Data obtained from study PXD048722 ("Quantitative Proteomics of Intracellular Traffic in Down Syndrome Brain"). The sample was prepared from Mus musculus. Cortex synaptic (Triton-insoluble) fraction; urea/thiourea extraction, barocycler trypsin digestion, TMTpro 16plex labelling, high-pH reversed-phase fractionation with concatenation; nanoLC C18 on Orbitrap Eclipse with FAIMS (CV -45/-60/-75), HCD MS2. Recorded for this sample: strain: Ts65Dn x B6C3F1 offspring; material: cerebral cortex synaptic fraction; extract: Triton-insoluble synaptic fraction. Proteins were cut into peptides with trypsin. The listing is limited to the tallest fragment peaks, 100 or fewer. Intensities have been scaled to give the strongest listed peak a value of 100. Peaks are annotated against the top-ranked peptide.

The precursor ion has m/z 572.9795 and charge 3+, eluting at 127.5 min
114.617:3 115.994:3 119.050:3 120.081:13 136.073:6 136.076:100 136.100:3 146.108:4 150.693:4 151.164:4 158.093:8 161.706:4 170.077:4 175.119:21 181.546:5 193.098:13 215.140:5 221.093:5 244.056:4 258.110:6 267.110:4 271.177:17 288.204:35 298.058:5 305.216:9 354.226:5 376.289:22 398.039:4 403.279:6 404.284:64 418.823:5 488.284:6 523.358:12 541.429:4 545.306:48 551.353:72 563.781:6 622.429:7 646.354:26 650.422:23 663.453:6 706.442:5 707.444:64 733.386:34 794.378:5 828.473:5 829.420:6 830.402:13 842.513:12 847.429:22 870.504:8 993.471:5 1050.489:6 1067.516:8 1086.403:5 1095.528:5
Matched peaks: 175.119 [y1 +R] | 288.204 [y2 +L] | 488.284 [y4 +AE] | 545.306 [y5 +G] | 646.354 [y6 +T] | 733.386 [y7 +S] | 847.429 [y8 +N] | 1067.516 [y10 +GY] | 404.284 [b1 +[TMTpro]-V] | 551.353 [b2 +F] | 650.422 [b3 +V] | 707.444 [b4 +G] | 870.504 [b5 +Y] | 158.093 [y1-NH3] | 271.177 [y2-NH3] | 829.420 [y8-H2O] | 830.402 [y8-NH3] | 993.471 [y9-NH3] | 1050.489 [y10-NH3] | 376.289 [a1] | 523.358 [a2] | 622.429 [a3] | 842.513 [a5] | 193.098 [internal-GY-CO] | 221.093 [internal-GY] | 258.110 [internal-GAE] | 120.081 [immonium F] | 136.076 [immonium Y] | 305.216 [whole tag]
First choice: [TMTpro]-VFVGYNSTGAELR [secure]
Modified residues: a TMTpro tag on the N-terminus
Formula: C71[13C]7H122N18[15N]2O23
Error: -0.0 ppm
Share of listed intensity explained: 85%
Bonds covered: 11 of 12
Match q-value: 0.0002
From protein: Synaptotagmin-1 (Syt1, P46096)
Protein's organism: Mus musculus
Precursor neutral mass: 1715.917 Da